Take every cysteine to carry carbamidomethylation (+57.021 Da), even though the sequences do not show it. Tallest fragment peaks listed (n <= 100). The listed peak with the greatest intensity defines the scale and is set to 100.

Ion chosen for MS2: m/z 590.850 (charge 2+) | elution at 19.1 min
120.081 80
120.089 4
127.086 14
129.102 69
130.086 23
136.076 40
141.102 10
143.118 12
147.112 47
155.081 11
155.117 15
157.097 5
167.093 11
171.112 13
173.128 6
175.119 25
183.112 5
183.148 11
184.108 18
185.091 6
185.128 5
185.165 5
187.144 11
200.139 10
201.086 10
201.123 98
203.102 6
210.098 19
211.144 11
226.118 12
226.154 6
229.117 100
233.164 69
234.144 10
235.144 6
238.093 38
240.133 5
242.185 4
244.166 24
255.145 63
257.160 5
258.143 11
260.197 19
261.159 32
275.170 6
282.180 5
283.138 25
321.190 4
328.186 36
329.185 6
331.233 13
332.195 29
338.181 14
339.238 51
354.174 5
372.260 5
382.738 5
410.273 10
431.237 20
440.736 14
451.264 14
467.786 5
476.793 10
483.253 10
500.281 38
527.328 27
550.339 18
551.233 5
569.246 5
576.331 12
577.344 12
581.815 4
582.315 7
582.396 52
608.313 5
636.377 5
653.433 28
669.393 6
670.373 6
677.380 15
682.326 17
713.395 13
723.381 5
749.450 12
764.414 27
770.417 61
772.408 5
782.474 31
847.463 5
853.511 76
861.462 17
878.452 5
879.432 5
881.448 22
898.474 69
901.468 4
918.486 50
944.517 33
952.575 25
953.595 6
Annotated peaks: 129.102 y1-H2O, 130.086 y1-NH3, 147.112 y1, 201.123 a2, 226.154 y2-H2O, 229.117 b2, 244.166 y2, 282.180 internal-APL, 328.186 b3, 339.238 internal-PLK, 372.260 y3, 410.273 internal-APLK, 476.793 y9^2, 582.396 y5, 653.433 y6, 782.474 y7, 853.511 y8, 952.575 y9
Proposed peptide: DLVAQ[Deamidated]APLKPK
How sure: confident, 99%
Calculated mass: 1179.6863 Da
Bonds covered: 8 of 10
Protein's organism: Homo sapiens
Neutral mass: 1179.685 Da
Residues whose order the peaks leave open: D1-L2, P7-L8
Likely also present: FLGPSTSTQIK/2 at m/z 589.82, with 260.197 y2, 261.159 b2, 576.331 y5, 677.380 y6, 764.414 y7, 861.462 y8, 918.486 y9

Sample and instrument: Derived from Homo sapiens. enzyme=trypsin. Note that fragmentation was by HCD.